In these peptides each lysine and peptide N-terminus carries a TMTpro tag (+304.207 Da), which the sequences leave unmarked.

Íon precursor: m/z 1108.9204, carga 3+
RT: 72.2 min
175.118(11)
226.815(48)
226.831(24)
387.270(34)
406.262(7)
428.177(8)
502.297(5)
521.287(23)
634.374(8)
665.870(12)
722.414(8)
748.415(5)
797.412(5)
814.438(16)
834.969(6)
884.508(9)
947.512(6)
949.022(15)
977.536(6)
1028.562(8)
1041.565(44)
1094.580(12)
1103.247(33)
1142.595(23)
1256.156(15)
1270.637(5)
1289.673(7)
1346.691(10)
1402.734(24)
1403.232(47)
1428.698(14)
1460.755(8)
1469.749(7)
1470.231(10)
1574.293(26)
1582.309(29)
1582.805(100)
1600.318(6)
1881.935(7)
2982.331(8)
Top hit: TDINQALNRLPQVEGTGGDVQPSQDLVR
Certainty: 0.99
PTMs: only the fixed ones
Theoretical neutral mass: 3323.7394 Da
Precursor mass error: -0.0 ppm
Explained intensity: 57%
Precursor neutral mass: 3323.739 Da
Stretches of unproven order: Q5-A6, L7-R9, P11-Q12, G17-D19, V20-Q21, P22-Q24, L26-V27
Assignments:
175.118	y1 +R
387.270	y3 +LV
502.297	y4 +D
814.438	y7 +PSQ
1041.565	y9 +VQ
1270.637	y12 +GGD
1428.698	y14 +GT
1881.935	y18
1402.734	y26^2
406.262	b1 +T
521.287	b2 +D
634.374	b3 +I
748.415	b4 +N
947.512	b6 +QA
665.870	b9^2 +LNR
722.414	b10^2 +L
834.969	b12^2 +PQ
884.508	b13^2 +V
949.022	b14^2 +E
977.536	b15^2 +G
1142.595	b19^2
1256.156	b21^2 +VQ
1469.749	b25^2
797.412	y7-NH3
1403.232	b24-H2O^2
1103.247	precursor-NH3^3
428.177	internal-PSQD

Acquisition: The digestion used trypsin. Measured on Orbitrap Fusion Lumos.